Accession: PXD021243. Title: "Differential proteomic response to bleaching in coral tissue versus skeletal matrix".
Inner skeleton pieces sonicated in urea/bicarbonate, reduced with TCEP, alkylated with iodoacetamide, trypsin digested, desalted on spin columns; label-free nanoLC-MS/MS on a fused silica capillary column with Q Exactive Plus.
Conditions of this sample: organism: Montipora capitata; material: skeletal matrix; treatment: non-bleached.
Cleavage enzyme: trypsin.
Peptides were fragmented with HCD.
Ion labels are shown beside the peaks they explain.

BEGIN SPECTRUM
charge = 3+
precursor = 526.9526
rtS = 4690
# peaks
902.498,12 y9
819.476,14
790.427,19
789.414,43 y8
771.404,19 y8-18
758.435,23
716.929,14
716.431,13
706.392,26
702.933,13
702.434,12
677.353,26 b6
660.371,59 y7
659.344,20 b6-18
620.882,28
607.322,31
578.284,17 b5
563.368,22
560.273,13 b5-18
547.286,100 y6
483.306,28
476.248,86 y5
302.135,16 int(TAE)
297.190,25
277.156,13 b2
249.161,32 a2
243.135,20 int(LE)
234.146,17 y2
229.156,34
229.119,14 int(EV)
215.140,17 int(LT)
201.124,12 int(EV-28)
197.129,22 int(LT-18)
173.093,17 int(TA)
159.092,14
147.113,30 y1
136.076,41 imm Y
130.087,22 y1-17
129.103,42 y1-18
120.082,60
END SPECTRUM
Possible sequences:
- YLTAEVLELAGNASK (very high, 99%)
Elemental formula: C70H115N17O24; Precursor mass error: +3.7 ppm; Backbone bonds with an ion: 9 of 14; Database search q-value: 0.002